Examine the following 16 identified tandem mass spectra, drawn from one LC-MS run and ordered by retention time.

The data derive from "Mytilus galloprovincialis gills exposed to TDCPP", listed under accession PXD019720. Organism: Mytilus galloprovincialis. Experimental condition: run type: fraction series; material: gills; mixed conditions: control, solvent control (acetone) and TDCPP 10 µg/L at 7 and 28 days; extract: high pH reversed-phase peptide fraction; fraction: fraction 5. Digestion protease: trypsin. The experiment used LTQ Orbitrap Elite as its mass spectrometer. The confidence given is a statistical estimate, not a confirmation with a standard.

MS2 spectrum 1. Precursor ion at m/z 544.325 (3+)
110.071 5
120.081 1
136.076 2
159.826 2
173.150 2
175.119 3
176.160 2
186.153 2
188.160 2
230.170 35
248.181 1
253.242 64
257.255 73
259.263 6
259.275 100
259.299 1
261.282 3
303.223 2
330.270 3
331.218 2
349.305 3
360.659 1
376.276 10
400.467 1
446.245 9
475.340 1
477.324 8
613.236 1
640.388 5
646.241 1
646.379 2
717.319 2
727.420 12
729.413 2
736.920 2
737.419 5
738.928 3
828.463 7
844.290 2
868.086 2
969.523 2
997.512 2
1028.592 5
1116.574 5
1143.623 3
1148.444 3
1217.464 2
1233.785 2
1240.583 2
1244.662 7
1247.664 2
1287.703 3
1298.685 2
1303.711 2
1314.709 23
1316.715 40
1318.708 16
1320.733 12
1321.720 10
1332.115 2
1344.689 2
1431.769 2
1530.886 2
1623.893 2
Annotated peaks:
* 376.28 = y1
* 477.32 = y2
* 640.39 = y3
* 727.42 = y4
* 828.46 = y5
* 331.22 = b1
* 446.25 = b2
* 303.22 = a1
* 136.08 = Imm-Y
* 230.17 = whole tag
Shortlist: {"[+229.1629]-TDK[+229.1629]TSYTK[+229.1629]": "fairly high, 90%"}
PTMs: a TMT 6/10/11-plex tag on the N-terminus, a TMT 6/10/11-plex tag on K3 and a TMT 6/10/11-plex tag on K8; Bonds covered: 7 of 7; Precursor neutral mass: 1629.953 Da; Order not fixed by the main ion series: none

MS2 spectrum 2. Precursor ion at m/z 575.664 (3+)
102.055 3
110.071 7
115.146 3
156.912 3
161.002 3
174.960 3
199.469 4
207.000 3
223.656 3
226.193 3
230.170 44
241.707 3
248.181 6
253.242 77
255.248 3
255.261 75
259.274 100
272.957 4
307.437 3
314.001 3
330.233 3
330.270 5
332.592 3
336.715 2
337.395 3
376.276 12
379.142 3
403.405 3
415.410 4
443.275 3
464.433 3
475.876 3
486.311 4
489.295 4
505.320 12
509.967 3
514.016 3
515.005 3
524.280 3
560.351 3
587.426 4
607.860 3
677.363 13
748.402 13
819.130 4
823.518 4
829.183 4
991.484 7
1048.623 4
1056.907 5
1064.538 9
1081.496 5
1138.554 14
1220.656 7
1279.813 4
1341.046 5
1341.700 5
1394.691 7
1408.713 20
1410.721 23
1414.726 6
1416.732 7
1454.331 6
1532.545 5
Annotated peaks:
* 376.28 = y1
* 505.32 = y2
* 677.36 = y4
* 748.40 = y5
* 991.48 = y7
* 1138.55 = y8
* 587.43 = b1
* 489.30 = b4^2
* 1048.62 = b5
* 1220.66 = b7
* 102.06 = Imm-E
* 230.17 = whole tag
Shortlist: {"[+229.1629]-K[+229.1629]FNEAGDEK[+229.1629]": "fairly high, 90%"}
PTMs: a TMT 6/10/11-plex tag on the N-terminus, a TMT 6/10/11-plex tag on K1 and a TMT 6/10/11-plex tag on K9; Bonds covered: 6 of 8; Precursor neutral mass: 1723.970 Da; Order not fixed by the main ion series: N3-E4, G6-D7

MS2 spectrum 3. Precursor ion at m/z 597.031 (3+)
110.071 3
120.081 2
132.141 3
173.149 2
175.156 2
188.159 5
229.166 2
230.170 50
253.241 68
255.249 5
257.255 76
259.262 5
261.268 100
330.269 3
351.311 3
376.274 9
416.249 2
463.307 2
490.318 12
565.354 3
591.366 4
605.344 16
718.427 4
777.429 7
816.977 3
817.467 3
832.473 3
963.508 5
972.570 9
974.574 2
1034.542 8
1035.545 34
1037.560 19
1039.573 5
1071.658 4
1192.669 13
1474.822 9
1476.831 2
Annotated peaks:
* 376.27 = y1
* 490.32 = y3
* 605.34 = y4
* 718.43 = y5
* 832.47 = y6
* 1071.66 = b5
* 230.17 = whole tag
Shortlist: {"[+229.1629]-K[+229.1629]LEQNIDGGK[+229.1629]": "fairly high, 90%"}
PTMs: a TMT 6/10/11-plex tag on the N-terminus, a TMT 6/10/11-plex tag on K1 and a TMT 6/10/11-plex tag on K10; Bonds covered: 5 of 9; Precursor neutral mass: 1788.071 Da; Order not fixed by the main ion series: K1-Q4

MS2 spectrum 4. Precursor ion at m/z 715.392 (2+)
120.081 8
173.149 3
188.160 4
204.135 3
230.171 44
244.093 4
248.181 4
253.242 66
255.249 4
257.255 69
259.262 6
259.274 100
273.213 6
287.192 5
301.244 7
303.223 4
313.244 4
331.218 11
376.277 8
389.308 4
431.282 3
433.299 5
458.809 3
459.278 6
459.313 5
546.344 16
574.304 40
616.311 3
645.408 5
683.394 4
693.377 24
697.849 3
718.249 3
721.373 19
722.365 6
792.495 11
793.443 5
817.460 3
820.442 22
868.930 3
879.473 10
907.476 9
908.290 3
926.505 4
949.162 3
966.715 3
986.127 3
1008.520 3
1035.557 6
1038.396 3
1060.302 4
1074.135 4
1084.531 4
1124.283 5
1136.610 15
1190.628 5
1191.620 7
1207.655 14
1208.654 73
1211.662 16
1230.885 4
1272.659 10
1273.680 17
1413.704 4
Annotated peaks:
* 376.28 = y1
* 331.22 = b1
* 459.28 = b2
* 574.30 = b3
* 721.37 = b4
* 820.44 = b5
* 907.48 = b6
* 459.31 = y2-CH4SO
* 546.34 = y3-CH4SO
* 303.22 = a1
* 431.28 = a2
* 693.38 = a4
* 683.39 = p-CH4SO^2
* 120.08 = Imm-F
* 230.17 = whole tag
Shortlist: {"[+229.1629]-TQDFVSM[+15.9949]K[+229.1629]": "high, 99%"}
PTMs: a TMT 6/10/11-plex tag on the N-terminus, oxidation on M7 and a TMT 6/10/11-plex tag on K8; Bonds covered: 7 of 7; Precursor neutral mass: 1428.769 Da; Order not fixed by the main ion series: none

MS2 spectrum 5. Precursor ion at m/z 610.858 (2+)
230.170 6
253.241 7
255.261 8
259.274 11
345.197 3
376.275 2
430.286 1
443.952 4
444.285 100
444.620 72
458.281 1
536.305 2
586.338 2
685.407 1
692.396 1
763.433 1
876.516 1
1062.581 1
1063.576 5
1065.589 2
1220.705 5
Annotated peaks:
* 376.28 = y1
* 536.31 = y2
* 692.40 = y4
* 763.43 = y5
* 876.52 = y6
* 345.20 = b1
* 458.28 = b2
* 586.34 = b4
* 685.41 = b5
* 430.29 = a2
* 1220.71 = p
* 230.17 = whole tag
Shortlist: {"[+229.1629]-DLAGVC[+57.0215]K[+229.1629]": "fairly high, 90%"}
PTMs: a TMT 6/10/11-plex tag on the N-terminus, carbamidomethylation on C6 and a TMT 6/10/11-plex tag on K7; Bonds covered: 6 of 6; Precursor neutral mass: 1219.701 Da; Order not fixed by the main ion series: none

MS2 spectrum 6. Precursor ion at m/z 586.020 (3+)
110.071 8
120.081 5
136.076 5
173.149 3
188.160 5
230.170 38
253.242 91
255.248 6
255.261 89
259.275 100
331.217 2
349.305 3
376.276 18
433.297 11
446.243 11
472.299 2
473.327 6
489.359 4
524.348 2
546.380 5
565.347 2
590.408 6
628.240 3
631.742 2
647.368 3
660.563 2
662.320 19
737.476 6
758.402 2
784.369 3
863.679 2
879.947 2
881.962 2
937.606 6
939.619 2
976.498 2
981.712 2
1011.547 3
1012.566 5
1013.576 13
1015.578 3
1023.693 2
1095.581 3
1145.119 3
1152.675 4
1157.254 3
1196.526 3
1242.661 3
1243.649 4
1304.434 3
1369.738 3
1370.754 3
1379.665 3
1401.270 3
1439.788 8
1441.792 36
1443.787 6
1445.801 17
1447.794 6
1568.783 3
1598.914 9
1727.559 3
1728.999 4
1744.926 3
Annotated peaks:
* 376.28 = y1
* 489.36 = y2
* 590.41 = y3
* 737.48 = y4
* 331.22 = b1
* 446.24 = b2
* 662.32 = b4
* 120.08 = Imm-F
* 230.17 = whole tag
Shortlist: {"[+229.1629]-TDTDK[+229.1629]FTLK[+229.1629]": "fairly high, 90%"}
PTMs: a TMT 6/10/11-plex tag on the N-terminus, a TMT 6/10/11-plex tag on K5 and a TMT 6/10/11-plex tag on K9; Bonds covered: 7 of 8; Precursor neutral mass: 1755.038 Da; Order not fixed by the main ion series: T3-D4

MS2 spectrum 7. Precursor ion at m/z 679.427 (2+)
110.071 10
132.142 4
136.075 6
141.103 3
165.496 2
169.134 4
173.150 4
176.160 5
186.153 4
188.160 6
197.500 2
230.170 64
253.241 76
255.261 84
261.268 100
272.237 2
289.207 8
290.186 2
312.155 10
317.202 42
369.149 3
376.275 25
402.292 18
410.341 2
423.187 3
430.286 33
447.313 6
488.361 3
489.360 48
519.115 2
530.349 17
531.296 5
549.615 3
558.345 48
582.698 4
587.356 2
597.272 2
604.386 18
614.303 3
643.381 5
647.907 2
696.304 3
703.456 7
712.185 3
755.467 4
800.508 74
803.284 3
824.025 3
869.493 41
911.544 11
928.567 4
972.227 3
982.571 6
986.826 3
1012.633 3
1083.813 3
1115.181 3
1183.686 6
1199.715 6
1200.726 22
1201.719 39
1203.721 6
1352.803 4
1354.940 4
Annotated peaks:
* 376.28 = y1
* 489.36 = y2
* 604.39 = y3
* 703.46 = y4
* 800.51 = y5
* 928.57 = y6
* 317.20 = b1
* 430.29 = b2
* 558.35 = b3
* 869.49 = b6
* 982.57 = b7
* 587.36 = y3-NH3
* 911.54 = y6-NH3
* 289.21 = a1
* 402.29 = a2
* 530.35 = a3
* 312.16 = int. PVD
* 230.17 = whole tag
Shortlist: {"[+229.1629]-SIQPVDIK[+229.1629]": "high, 99%"}
PTMs: a TMT 6/10/11-plex tag on the N-terminus and a TMT 6/10/11-plex tag on K8; Bonds covered: 7 of 7; Precursor neutral mass: 1356.839 Da; Order not fixed by the main ion series: none

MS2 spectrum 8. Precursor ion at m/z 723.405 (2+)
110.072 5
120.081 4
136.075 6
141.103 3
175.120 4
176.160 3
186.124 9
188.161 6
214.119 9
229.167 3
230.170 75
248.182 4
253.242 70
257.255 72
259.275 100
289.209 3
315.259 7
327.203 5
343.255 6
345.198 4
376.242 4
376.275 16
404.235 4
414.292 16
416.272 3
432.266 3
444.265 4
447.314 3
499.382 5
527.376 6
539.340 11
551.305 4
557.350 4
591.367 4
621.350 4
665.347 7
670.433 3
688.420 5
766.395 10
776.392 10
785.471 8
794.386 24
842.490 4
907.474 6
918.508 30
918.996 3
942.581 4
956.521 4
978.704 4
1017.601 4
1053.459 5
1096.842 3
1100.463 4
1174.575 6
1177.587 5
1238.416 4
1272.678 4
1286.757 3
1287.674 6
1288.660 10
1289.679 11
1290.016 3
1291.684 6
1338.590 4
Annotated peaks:
* 376.28 = y1
* 539.34 = y2
* 404.24 = b2
* 551.31 = b3
* 665.35 = b4
* 794.39 = b5
* 907.47 = b6
* 289.21 = a1
* 376.24 = a2
* 766.40 = a5
* 120.08 = Imm-F
* 136.08 = Imm-Y
* 230.17 = whole tag
Shortlist: {"[+229.1629]-SSFNEIYK[+229.1629]": "fairly high, 90%"}
PTMs: a TMT 6/10/11-plex tag on the N-terminus and a TMT 6/10/11-plex tag on K8; Bonds covered: 6 of 7; Precursor neutral mass: 1444.795 Da; Order not fixed by the main ion series: S1-S2

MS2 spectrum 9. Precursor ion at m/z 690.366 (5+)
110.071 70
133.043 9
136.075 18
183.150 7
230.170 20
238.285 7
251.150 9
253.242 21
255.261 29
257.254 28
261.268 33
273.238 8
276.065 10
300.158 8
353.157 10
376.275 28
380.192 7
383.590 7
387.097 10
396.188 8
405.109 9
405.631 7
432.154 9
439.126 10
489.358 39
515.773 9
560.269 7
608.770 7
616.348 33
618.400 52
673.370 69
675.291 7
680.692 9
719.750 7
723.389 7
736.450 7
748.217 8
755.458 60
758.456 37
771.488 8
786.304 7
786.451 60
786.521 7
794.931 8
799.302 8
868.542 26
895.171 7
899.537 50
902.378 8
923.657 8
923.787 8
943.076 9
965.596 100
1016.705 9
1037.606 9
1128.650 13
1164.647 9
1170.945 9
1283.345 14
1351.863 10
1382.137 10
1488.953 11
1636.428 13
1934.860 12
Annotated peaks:
* 376.28 = y1
* 489.36 = y2
* 618.40 = y3
* 755.46 = y4
* 868.54 = y5
* 965.60 = y6
* 1128.65 = y7
* 616.35 = b4
* 673.37 = b5
* 786.45 = b6
* 899.54 = b7
* 1164.65 = b9
* 758.46 = a6
* 251.15 = int. IH
* 276.07 = int. C[+57.0215]D
* 353.16 = int. HQS
* 380.19 = int. LHE
* 387.10 = int. EC[+57.0215]D-H2O
* 405.11 = int. EC[+57.0215]D
* 439.13 = int. C[+57.0215]DY
* 110.07 = Imm-H
* 133.04 = Imm-C(cam)
* 136.08 = Imm-Y
* 230.17 = whole tag
Shortlist: {"[+229.1629]-TIGDGIIHQSHVDTIVEC[+57.0215]DYPLHELK[+229.1629]": "fairly high, 90%"}
PTMs: a TMT 6/10/11-plex tag on the N-terminus, carbamidomethylation on C18 and a TMT 6/10/11-plex tag on K26; Bonds covered: 12 of 25; Precursor neutral mass: 3446.794 Da; Order not fixed by the main ion series: T1-D4, H8-Q9, S10-D19

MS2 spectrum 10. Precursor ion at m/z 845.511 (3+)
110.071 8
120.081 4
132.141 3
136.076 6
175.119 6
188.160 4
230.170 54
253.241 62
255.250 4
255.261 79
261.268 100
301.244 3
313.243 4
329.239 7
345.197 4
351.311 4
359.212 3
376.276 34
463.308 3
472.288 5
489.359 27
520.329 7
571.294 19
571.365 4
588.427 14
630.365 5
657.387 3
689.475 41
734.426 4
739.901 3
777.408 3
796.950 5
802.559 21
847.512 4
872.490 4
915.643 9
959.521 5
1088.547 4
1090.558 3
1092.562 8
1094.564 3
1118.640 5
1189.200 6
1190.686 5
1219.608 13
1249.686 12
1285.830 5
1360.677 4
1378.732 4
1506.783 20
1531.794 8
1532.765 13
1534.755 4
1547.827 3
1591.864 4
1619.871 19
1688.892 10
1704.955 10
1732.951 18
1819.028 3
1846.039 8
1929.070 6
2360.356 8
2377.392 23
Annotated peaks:
* 376.28 = y1
* 489.36 = y2
* 588.43 = y3
* 689.48 = y4
* 802.56 = y5
* 915.64 = y6
* 1285.83 = y9
* 345.20 = b1
* 777.41 = b4
* 1249.69 = b6
* 1378.73 = b7
* 1506.78 = b8
* 1619.87 = b9
* 1732.95 = b10
* 1846.04 = b11
* 1929.07 = b12-H2O
* 1704.96 = a10
* 120.08 = Imm-F
* 230.17 = whole tag
Shortlist: {"[+229.1629]-DRFEK[+229.1629]DEQLLITVIK[+229.1629]": "high, 99%"}
PTMs: a TMT 6/10/11-plex tag on the N-terminus, a TMT 6/10/11-plex tag on K5 and a TMT 6/10/11-plex tag on K15; Bonds covered: 11 of 14; Precursor neutral mass: 2533.511 Da; Order not fixed by the main ion series: R2-E4, K5-D6

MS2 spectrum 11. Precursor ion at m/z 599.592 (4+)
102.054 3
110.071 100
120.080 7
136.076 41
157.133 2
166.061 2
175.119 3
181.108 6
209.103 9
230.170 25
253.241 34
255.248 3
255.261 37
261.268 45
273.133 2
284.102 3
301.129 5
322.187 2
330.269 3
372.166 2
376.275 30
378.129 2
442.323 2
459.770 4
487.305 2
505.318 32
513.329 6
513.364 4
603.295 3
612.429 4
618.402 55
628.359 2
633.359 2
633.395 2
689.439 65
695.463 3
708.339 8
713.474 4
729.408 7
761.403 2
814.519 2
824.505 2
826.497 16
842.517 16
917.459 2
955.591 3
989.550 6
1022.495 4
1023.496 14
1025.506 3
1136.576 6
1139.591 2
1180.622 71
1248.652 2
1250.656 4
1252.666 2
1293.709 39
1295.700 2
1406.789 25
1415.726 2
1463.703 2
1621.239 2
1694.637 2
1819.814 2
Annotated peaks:
* 376.28 = y1
* 505.32 = y2
* 618.40 = y3
* 689.44 = y4
* 826.50 = y5
* 459.77 = b4^2
* 1180.62 = b6
* 1293.71 = b7
* 1406.79 = b8
* 487.31 = y2-H2O
* 181.11 = int. HA-CO
* 209.10 = int. HA
* 273.13 = int. YH-CO
* 301.13 = int. YH
* 322.19 = int. HAL
* 372.17 = int. YHA
* 378.13 = int. DFD
* 102.05 = Imm-E
* 110.07 = Imm-H
* 120.08 = Imm-F
* 136.08 = Imm-Y
* 230.17 = whole tag
Shortlist: {"[+229.1629]-SK[+229.1629]EDFDLLYHALEK[+229.1629]": "high, 99%"}
PTMs: a TMT 6/10/11-plex tag on the N-terminus, a TMT 6/10/11-plex tag on K2 and a TMT 6/10/11-plex tag on K14; Bonds covered: 9 of 13; Precursor neutral mass: 2394.339 Da; Order not fixed by the main ion series: S1-D4, F5-D6

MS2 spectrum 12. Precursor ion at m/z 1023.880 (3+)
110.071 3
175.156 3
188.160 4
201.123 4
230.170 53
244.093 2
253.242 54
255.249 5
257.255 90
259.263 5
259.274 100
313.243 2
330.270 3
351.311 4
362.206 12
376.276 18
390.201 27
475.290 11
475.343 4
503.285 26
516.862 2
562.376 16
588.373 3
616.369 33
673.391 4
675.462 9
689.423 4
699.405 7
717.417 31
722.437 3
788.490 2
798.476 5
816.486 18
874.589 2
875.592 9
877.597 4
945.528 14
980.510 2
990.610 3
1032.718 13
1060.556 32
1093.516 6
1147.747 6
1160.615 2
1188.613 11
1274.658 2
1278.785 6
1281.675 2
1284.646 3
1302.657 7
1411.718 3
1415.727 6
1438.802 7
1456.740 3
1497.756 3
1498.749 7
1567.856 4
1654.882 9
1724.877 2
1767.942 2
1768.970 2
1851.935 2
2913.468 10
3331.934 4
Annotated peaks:
* 376.28 = y1
* 475.34 = y2
* 562.38 = y3
* 675.46 = y4
* 1032.72 = y5
* 516.86 = y5^2
* 1147.75 = y6
* 1278.79 = y7
* 1567.86 = y9
* 1654.88 = y10
* 390.20 = b1
* 503.29 = b2
* 616.37 = b3
* 717.42 = b4
* 816.49 = b5
* 945.53 = b6
* 1060.56 = b7
* 1188.61 = b8
* 1302.66 = b9
* 699.41 = b4-H2O
* 798.48 = b5-H2O
* 1284.65 = b9-H2O
* 362.21 = a1
* 475.29 = a2
* 588.37 = a3
* 689.42 = a4
* 788.49 = a5
* 1160.62 = a8
* 1274.66 = a9
* 201.12 = int. TV
* 244.09 = int. DQ
* 230.17 = whole tag
Shortlist: {"[+229.1629]-C[+57.0215]LLTVEDQNISEC[+57.0215]MDK[+229.1629]LSVK[+229.1629]": "high, 99%"}
PTMs: a TMT 6/10/11-plex tag on the N-terminus, carbamidomethylation on C1, carbamidomethylation on C13, a TMT 6/10/11-plex tag on K16 and a TMT 6/10/11-plex tag on K20; Bonds covered: 18 of 19; Precursor neutral mass: 3068.618 Da; Order not fixed by the main ion series: E12-C13

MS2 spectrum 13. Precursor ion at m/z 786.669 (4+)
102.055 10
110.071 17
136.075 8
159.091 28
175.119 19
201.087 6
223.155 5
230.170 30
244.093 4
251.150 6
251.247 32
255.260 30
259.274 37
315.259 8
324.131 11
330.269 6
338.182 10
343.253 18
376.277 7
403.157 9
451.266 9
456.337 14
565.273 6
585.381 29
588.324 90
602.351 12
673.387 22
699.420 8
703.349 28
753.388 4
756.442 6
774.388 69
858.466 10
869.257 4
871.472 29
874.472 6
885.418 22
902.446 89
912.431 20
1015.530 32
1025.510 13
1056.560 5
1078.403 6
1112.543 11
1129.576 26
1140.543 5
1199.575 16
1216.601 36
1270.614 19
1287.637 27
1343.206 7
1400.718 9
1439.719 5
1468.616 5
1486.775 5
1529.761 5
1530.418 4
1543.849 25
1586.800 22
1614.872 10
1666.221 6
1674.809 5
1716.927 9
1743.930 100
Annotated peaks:
* 175.12 = y1
* 338.18 = y2
* 451.27 = y3
* 588.32 = y4
* 703.35 = y5
* 774.39 = y6
* 902.45 = y7
* 1015.53 = y8
* 1129.58 = y9
* 1216.60 = y10
* 1287.64 = y11
* 1400.72 = y12
* 1529.76 = y13
* 343.25 = b1
* 456.34 = b2
* 585.38 = b3
* 699.42 = b4
* 756.44 = b5
* 871.47 = b6
* 1543.85 = b9
* 1614.87 = b10
* 1743.93 = b11
* 885.42 = y7-NH3
* 1112.54 = y9-NH3
* 1199.58 = y10-NH3
* 1270.61 = y11-NH3
* 1056.56 = b15-NH3^2
* 315.26 = a1
* 201.09 = int. EA
* 223.16 = int. HL-CO
* 244.09 = int. EN
* 251.15 = int. HL
* 324.13 = int. ADH
* 673.39 = int. K[+229.1629]WE
* 102.06 = Imm-E
* 110.07 = Imm-H
* 136.08 = Imm-Y
* 159.09 = Imm-W
* 230.17 = whole tag
Shortlist: {"[+229.1629]-LLENGDK[+229.1629]WEAEIASNLQADHLYR": "high, 99%"}
PTMs: a TMT 6/10/11-plex tag on the N-terminus and a TMT 6/10/11-plex tag on K7; Bonds covered: 20 of 22; Precursor neutral mass: 3142.647 Da; Order not fixed by the main ion series: K7-E9

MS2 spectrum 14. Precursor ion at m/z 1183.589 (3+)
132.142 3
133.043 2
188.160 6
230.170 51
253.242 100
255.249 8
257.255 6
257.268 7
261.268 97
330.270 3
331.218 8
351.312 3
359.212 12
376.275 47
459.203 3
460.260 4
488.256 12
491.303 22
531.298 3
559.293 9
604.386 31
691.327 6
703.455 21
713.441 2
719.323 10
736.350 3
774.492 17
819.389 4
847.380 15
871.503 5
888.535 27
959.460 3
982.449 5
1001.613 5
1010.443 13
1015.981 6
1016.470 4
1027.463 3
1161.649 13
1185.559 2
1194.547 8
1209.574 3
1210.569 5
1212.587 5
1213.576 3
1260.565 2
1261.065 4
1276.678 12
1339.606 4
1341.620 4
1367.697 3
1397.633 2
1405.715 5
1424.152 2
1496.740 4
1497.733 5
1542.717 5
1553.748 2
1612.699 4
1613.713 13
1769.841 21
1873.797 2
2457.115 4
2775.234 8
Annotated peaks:
* 376.28 = y1
* 491.30 = y2
* 604.39 = y3
* 703.46 = y4
* 774.49 = y5
* 888.54 = y6
* 1001.61 = y7
* 1161.65 = y8
* 1276.68 = y9
* 1405.72 = y10
* 359.21 = b1
* 488.26 = b2
* 559.29 = b3
* 719.32 = b4
* 847.38 = b5
* 1010.44 = b6
* 1367.70 = b7
* 1496.74 = b8
* 1769.84 = b11
* 1015.98 = b13^2
* 1194.55 = b16^2
* 871.50 = y6-NH3
* 1185.56 = b16-H2O^2
* 331.22 = a1
* 460.26 = a2
* 531.30 = a3
* 691.33 = a4
* 819.39 = a5
* 982.45 = a6
* 459.20 = int. C[+57.0215]INA
* 133.04 = Imm-C(cam)
* 230.17 = whole tag
* 1497.73 = b8 M+1
Shortlist: {"[+229.1629]-EEAC[+57.0215]QYK[+229.1629]EGTDFNLEDC[+57.0215]INAVIDK[+229.1629]": "high, 99%"}
PTMs: a TMT 6/10/11-plex tag on the N-terminus, carbamidomethylation on C4, a TMT 6/10/11-plex tag on K7, carbamidomethylation on C17 and a TMT 6/10/11-plex tag on K24; Bonds covered: 20 of 23; Precursor neutral mass: 3547.745 Da; Order not fixed by the main ion series: G9-D11, F12-N13

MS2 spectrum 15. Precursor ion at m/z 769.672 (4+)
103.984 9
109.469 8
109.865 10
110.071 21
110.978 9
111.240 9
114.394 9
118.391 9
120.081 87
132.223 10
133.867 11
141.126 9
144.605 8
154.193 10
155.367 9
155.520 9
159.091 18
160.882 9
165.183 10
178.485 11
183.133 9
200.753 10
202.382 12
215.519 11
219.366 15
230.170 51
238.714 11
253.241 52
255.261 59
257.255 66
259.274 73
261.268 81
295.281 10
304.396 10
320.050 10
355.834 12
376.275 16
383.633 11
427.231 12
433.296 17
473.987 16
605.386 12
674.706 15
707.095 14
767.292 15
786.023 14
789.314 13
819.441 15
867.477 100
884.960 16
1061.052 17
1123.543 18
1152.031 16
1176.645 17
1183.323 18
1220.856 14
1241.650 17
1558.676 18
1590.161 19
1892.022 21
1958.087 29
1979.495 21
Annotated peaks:
* 376.28 = y1
* 433.30 = y2
* 819.44 = y5
* 1176.65 = y8
* 605.39 = b3
* 867.48 = b5
* 120.08 = Imm-F
* 230.17 = whole tag
Shortlist: {"[+229.1629]-IVYFDFQVGDEK[+229.1629]PLFEQEGK[+229.1629]": "fairly high, 90%"}
PTMs: a TMT 6/10/11-plex tag on the N-terminus, a TMT 6/10/11-plex tag on K12 and a TMT 6/10/11-plex tag on K20; Bonds covered: 6 of 19; Precursor neutral mass: 3074.659 Da; Order not fixed by the main ion series: I1-Y3, F4-D5, F6-K12, P13-F15, E16-E18

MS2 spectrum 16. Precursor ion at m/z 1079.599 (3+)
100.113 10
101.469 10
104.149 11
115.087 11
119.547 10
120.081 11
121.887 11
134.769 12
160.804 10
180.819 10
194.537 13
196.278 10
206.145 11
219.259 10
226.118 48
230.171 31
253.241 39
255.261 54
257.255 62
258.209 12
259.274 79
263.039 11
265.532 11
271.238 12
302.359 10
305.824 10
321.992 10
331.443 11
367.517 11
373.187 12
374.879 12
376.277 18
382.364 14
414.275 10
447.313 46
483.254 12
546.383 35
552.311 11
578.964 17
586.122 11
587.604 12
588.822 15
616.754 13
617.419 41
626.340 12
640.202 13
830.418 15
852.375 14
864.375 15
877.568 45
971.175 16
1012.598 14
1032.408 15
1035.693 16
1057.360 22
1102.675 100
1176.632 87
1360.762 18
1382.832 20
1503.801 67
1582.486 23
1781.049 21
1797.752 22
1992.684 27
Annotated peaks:
* 376.28 = y1
* 447.31 = y2
* 546.38 = y3
* 617.42 = y4
* 877.57 = y6
* 1102.68 = y8
* 1176.63 = b6
* 588.82 = b6^2
* 1503.80 = b9
* 373.19 = int. PQF
* 120.08 = Imm-F
* 230.17 = whole tag
Shortlist: {"[+229.1629]-EVK[+229.1629]DMDIVDVNEAFAPQFLAVAK[+229.1629]": "fairly high, 90%"}
PTMs: a TMT 6/10/11-plex tag on the N-terminus, a TMT 6/10/11-plex tag on K3 and a TMT 6/10/11-plex tag on K23; Bonds covered: 8 of 22; Precursor neutral mass: 3235.775 Da; Order not fixed by the main ion series: E1-D6, I7-D9, V10-A15, P16-Q17, F18-L19